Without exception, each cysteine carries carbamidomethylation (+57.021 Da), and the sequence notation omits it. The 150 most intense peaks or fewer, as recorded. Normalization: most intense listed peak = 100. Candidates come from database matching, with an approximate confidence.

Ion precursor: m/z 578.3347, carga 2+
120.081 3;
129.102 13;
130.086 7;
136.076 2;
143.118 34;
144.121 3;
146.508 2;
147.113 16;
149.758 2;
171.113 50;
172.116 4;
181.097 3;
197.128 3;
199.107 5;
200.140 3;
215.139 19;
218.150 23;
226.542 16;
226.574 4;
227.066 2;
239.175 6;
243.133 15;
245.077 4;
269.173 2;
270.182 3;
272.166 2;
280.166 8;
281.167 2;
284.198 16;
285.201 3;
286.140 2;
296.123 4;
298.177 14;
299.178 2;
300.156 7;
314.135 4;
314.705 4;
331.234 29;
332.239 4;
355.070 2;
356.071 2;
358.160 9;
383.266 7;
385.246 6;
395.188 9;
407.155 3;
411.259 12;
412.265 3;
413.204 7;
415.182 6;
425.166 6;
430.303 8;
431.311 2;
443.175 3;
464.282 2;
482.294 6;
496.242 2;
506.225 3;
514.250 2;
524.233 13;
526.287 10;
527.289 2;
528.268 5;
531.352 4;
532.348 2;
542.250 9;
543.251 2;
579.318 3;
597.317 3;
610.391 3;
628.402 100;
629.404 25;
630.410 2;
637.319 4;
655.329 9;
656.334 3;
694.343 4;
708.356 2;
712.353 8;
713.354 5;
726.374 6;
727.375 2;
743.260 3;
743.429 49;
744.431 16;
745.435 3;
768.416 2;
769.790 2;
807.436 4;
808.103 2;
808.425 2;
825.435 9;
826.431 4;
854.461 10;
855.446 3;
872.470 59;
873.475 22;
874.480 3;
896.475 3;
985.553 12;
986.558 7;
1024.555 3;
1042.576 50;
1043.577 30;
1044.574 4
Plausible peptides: {"LGLEDPTVIAK": "almost certain"}
Modifications: none
Elemental formula: C52H90N12O17
Precursor error: +0.1 ppm
Cleavages seen: 10 of 10
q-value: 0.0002
Protein: LuxR family transcriptional regulator (CBS1_07530, A0ABX5QSV3)
Precursor neutral mass: 1154.655 Da
Labelled peaks: 147.113: y1 | 218.150: y2 | 331.234: y3 | 430.303: y4 | 531.352: y5 | 628.402: y6 | 314.705: y6^2+ | 743.429: y7 | 872.470: y8 | 985.553: y9 | 1042.576: y10 | 171.113: b2 | 284.198: b3 | 528.268: b5 | 726.374: b7 | 825.435: b8 | 129.102: y1-18 | 130.086: y1-17 | 200.140: y2-18 | 610.391: y6-18 | 854.461: y8-18 | 855.446: y8-17 | 708.356: b7-18 | 143.118: a2 | 181.097: internal-PT-18 | 199.107: internal-PT | 215.139: internal-LE-28 | 227.066: internal-ED-18 | 243.133: internal-LE | 245.077: internal-ED | 280.166: internal-PTV-18 | 296.123: internal-DPT-18 | 298.177: internal-PTV | 300.156: internal-GLE | 314.135: internal-DPT | 358.160: internal-LED | 385.246: internal-TVIA | 411.259: internal-PTVI | 413.204: internal-DPTV | 415.182: internal-GLED | 443.175: internal-EDPT | 482.294: internal-PTVIA | 144.121: a2 isotope | 172.116: b2 isotope | 281.167: internal-PTV-18 isotope | 285.201: b3 isotope | 299.178: internal-PTV isotope | 332.239: y3 isotope | 412.265: internal-PTVI isotope | 629.404: y6 isotope | 630.410: y6 2nd isotope | 727.375: b7 isotope | 744.431: y7 isotope | 745.435: y7 2nd isotope | 873.475: y8 isotope | 874.480: y8 2nd isotope | 986.558: y9 isotope | 1043.577: y10 isotope | 1044.574: y10 2nd isotope

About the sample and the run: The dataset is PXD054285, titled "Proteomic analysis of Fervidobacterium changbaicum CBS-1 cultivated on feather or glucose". Taxon: Fervidobacterium changbaicum. Conditions of this sample: strain: CBS-1; genome: CP026721. Proteolysis: trypsin. Recorded on Orbitrap Exploris 480.